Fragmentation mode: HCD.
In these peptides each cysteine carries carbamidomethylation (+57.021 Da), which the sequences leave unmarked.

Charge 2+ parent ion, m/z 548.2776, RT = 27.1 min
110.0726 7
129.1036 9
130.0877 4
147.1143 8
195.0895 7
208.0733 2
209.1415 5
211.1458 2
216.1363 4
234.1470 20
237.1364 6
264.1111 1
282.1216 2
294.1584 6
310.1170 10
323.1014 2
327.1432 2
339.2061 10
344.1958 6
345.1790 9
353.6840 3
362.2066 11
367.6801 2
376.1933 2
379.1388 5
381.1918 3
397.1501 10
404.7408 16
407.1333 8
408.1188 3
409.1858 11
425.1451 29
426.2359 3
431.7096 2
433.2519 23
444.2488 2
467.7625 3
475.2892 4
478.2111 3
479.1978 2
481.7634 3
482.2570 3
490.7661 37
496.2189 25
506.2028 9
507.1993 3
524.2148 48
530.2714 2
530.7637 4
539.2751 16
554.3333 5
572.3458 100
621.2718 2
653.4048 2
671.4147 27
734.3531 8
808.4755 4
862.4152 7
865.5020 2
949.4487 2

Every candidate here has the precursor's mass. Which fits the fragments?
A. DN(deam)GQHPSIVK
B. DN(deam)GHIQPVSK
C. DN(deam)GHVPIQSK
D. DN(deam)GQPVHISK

Which one? C, DN(deam)GHVPIQSK.

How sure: almost certain
Marked peaks: imm. H = 110.0726 | y1-H2O = 129.1036 | y1-NH3 = 130.0877 | y1 = 147.1143 | int GH = 195.0895 | int HV-CO = 209.1415 | int PI = 211.1458 | y2-H2O = 216.1363 | y2 = 234.1470 | int HV = 237.1364 | int GHV = 294.1584 | int N(deam)GH = 310.1170 | int PIQ = 339.2061 | y3-H2O = 344.1958 | y3-NH3 = 345.1790 | y3 = 362.2066 | b7++ = 367.6801 | a4 = 397.1501 | y7++ = 404.7408 | b4-H2O = 407.1333 | b4-NH3 = 408.1188 | int N(deam)GHV = 409.1858 | b4 = 425.1451 | int PIQS = 426.2359 | b8++ = 431.7096 | y8++ = 433.2519 | y4 = 475.2892 | y9-H2O++ = 481.7634 | y9-NH3++ = 482.2570 | y9++ = 490.7661 | a5 = 496.2189 | b5-H2O = 506.2028 | b5 = 524.2148 | prec-H2O++ = 539.2751 | y5-H2O = 554.3333 | y5 = 572.3458 | b6 = 621.2718 | y6-H2O = 653.4048 | y6 = 671.4147 | b7 = 734.3531 | y7 = 808.4755 | b8 = 862.4152 | y8 = 865.5020 | b9 = 949.4487